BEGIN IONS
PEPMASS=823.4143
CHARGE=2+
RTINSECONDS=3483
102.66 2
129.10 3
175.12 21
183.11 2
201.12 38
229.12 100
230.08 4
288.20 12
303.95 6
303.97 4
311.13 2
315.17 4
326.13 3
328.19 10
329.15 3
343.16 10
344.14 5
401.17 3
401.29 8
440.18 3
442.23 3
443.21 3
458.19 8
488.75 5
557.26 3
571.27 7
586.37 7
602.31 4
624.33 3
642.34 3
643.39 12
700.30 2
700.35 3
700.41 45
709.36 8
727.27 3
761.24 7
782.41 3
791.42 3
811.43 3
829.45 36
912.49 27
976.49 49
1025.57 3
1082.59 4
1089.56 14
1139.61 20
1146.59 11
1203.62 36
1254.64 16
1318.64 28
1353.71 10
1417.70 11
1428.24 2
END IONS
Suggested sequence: VEVDGGIM(ox)EGGGQILR
ID confidence: almost certain
PTMs: oxidation on M8 | Elemental formula: C68H116N20O25S | Share of listed intensity explained: 89% | Bonds covered: 13 of 15 | Protein match: RNA 3'-terminal phosphate cyclase (RtcA, Q9D7H3) | Location: 6-21 | Taxon: Mus musculus | Observed mass: 1644.814 Da | Stretches of unproven order: V1-E2, G12-Q13
What each peak is: y1 175.12; a2 201.12; b2 229.12; internal-DGG 230.08; y2 288.20; internal-EVD-H2O 326.13; b3 328.19; internal-VDGG 329.15; internal-DGGI 343.16; internal-EVD 344.14; internal-EVDG 401.17; y3 401.29; b4 443.21; y9 2+ 488.75; b6 557.26; y5 586.37; y12 2+ 602.31; y6 643.39; y14-H2O 2+ 700.35; y7 700.41; y14 2+ 709.36; precursor-CH4SO 2+ 791.42; y8 829.45; y9-CH4SO 912.49; y9 976.49; y10-CH4SO 1025.57; y11-CH4SO 1082.59; y10 1089.56; y12-CH4SO 1139.61; y11 1146.59; y12 1203.62; y13-CH4SO 1254.64; y13 1318.64; y14-CH4SO 1353.71; y14 1417.70

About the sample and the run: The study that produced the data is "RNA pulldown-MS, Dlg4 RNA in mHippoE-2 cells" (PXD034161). The sample was taken from Mus musculus. Recorded for this sample: strain: mHippoE-2; material: hippocampal cell line lysate; extract: RNA pulldown, streptavidin-agarose, biotin elution. Peptides were produced with trypsin as the protease. Source instrument: Q Exactive HF.